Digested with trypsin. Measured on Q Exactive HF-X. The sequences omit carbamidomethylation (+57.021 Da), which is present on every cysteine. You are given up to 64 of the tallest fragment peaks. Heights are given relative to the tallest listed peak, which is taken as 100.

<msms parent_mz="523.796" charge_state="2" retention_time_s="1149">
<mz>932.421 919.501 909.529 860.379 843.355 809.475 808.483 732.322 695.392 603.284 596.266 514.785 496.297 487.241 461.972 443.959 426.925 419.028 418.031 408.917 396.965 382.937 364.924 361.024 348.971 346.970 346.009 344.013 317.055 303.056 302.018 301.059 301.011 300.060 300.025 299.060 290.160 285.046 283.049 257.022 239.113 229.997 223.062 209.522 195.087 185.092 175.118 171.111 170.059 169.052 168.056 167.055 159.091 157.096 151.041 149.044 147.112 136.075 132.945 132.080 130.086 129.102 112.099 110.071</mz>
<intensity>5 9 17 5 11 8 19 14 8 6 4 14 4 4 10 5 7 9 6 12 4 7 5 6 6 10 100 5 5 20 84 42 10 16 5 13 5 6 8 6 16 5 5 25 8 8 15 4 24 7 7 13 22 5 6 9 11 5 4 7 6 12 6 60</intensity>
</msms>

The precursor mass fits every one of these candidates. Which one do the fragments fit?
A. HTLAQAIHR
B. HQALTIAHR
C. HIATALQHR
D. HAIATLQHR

Which one? A, HTLAQAIHR.

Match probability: 98%
Labelled peaks:
110.071 → imm H
808.483 → y7
909.529 → y8
239.113 → b2
175.118 → y1
514.785 → p-H2O 2+
695.392 → y6
496.297 → y4